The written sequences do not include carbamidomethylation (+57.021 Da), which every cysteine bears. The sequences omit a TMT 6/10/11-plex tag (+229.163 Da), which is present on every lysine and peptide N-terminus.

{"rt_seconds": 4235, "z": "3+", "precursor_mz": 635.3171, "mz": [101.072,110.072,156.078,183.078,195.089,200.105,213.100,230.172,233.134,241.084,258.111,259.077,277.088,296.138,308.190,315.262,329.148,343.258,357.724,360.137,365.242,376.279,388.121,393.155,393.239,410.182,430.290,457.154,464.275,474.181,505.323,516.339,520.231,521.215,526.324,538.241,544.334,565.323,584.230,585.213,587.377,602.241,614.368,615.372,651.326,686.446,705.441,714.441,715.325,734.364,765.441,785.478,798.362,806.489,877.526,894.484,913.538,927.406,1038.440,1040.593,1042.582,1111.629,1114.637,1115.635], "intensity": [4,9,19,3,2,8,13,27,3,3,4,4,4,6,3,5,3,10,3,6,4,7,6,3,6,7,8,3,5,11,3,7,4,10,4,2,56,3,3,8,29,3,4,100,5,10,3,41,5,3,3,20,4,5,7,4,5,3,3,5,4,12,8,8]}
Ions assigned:
mz,ion
156.078,y1 +H
213.100,y2 +G
360.137,y3 +M(ox)
474.181,y4 +N
602.241,y5 +Q
715.325,y6 +I
343.258,b1 +I
430.290,b2 +S
544.334,b3 +N
615.372,b4 +A
714.441,b5 +V
785.478,b6 +A
913.538,b7 +Q
1042.582,b8 +E
195.089,y2-H2O
296.138,y3-CH4SO
410.182,y4-CH4SO
457.154,y4-NH3
538.241,y5-CH4SO
585.213,y5-NH3
651.326,y6-CH4SO
798.362,y7-CH4SO
927.406,y8-CH4SO
526.324,b3-H2O
315.262,a1
516.339,a3
587.377,a4
686.446,a5
200.105,internal AQ
258.111,internal QE
259.077,internal EM(ox)-H2O
277.088,internal EM(ox)
329.148,internal AQE
101.072,imm(Q)
110.072,imm(H)
230.172,tag ion
Interpretation: ISNAVAQEM(ox)IQNM(ox)GH, 99%
Explained intensity: 78%
Cleavages seen: 14 of 14
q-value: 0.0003
From protein: Twitching motility protein (Dhaf_3527, B8FQ84)
Position in protein: 330-344
Taxon: Desulfitobacterium hafniense
Residues the ladder does not order: none

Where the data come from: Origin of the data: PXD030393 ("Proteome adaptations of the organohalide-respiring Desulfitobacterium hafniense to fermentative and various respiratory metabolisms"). Species: Desulfitobacterium hafniense DCB-2. Conditions of this sample: strain: DCB-2; material: cells; extract: OFF-Gel peptide fraction; fraction: 05. Digestion was done with trypsin. Spectra were recorded on Orbitrap Fusion Lumos using HCD fragmentation.